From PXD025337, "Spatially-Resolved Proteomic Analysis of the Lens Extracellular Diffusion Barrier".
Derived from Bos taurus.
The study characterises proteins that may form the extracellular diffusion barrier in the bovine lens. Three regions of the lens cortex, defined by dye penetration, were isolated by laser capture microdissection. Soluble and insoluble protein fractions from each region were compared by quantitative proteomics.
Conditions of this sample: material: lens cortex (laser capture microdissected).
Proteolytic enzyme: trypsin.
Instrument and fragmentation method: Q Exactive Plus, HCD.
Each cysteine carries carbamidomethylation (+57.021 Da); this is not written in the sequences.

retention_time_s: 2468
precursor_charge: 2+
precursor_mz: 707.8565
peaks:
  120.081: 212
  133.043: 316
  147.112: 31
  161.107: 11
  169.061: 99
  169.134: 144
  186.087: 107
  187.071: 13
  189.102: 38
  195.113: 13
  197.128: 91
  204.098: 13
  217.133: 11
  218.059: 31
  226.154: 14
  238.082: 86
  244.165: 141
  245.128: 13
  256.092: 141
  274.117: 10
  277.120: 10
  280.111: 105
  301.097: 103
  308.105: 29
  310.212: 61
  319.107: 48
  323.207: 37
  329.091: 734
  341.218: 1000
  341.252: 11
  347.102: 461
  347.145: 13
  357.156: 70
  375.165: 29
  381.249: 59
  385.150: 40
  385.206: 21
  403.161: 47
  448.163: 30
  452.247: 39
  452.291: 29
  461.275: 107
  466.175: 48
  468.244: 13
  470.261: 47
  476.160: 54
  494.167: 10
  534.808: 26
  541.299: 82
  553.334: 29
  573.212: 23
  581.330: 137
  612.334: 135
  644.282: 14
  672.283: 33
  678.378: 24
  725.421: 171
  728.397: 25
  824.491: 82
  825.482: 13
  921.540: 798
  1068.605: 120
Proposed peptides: {"EGCFPVLAAEPPK": "very strong"}
Mods: only the fixed ones
Chemical formula: C64H99N15O19S
Calculated mass: 1413.6962 Da
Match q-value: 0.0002
Source protein: Beta-crystallin B1 (CRYBB1, P07318)
Residues: 241-253
Taxon: Bos taurus
Measured neutral mass: 1413.698 Da
Order not fixed by the main ion series: E1-G2
Assigned peaks:
mz,ion
147.112,y1
244.165,y2
341.218,y3
470.261,y4
541.299,y5
612.334,y6
725.421,y7
824.491,y8
921.540,y9
461.275,y9++
1068.605,y10
534.808,y10++
187.071,b2
347.102,b3
494.167,b4
226.154,y2-H2O
323.207,y3-H2O
452.247,y4-H2O
169.061,b2-H2O
329.091,b3-H2O
476.160,b4-H2O
573.212,b5-H2O
672.283,b6-H2O
319.107,a3
466.175,a4
169.134,int PV-CO
195.113,int PP
197.128,int PV
217.133,int FP-CO
218.059,int GC
245.128,int FP
280.111,int CF-CO
308.105,int CF
310.212,int PVL
381.249,int PVLA
385.206,int LAAE
581.330,int PVLAAE
120.081,F immonium
133.043,C(cam) immonium